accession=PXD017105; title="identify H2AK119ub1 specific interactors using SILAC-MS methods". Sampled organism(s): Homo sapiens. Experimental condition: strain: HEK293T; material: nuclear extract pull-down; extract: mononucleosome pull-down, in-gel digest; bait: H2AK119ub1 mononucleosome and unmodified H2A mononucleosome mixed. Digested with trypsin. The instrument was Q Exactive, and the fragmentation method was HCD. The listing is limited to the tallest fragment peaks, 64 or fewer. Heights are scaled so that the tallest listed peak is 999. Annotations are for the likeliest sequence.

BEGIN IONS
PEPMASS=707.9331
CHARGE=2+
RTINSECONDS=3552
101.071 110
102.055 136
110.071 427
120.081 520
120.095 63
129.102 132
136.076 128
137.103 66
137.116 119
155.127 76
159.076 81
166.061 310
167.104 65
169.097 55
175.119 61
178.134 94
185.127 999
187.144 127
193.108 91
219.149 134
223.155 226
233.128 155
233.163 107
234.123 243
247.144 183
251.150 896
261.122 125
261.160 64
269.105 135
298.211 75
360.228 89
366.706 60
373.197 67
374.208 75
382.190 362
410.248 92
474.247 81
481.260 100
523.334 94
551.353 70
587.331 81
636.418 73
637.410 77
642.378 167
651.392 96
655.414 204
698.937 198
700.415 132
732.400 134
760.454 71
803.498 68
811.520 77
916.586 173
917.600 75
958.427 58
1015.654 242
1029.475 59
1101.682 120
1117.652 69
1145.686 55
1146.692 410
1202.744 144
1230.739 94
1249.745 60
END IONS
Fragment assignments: {"y(1)": 185.127, "y(2)": 298.211, "y(5)": 655.414, "y(10)^2": 651.392, "b(2)": 251.150, "b(3)": 382.190, "b(4)": 481.260, "b(6)": 760.454, "b(9)": 1117.652, "b(10)": 1230.739, "a(2)": 223.155, "a(10)": 1202.744, "internal-FL-28": 233.163, "internal-FL": 261.160, "internal-HM": 269.105, "imm. H": 110.071, "imm. F": 120.081}
Match: LHMVLR[+10.0083]PFLLR[+10.0083]
Est. probability: 0.99
Could also be: none close
Modifications: a heavy SILAC label on R6 and a heavy SILAC label on R11 | Mass error: -2.1 ppm | Cleavages seen: 7 of 10 | Protein: SWI/SNF-related matrix-associated actin-dependent regulator of chromatin subfamily A member 5 (SMARCA5, O60264) | Location: 384-394 | Protein's organism: Homo sapiens | Neutral mass: 1413.852 Da | Order not fixed by the main ion series: L5-R6, P7-L9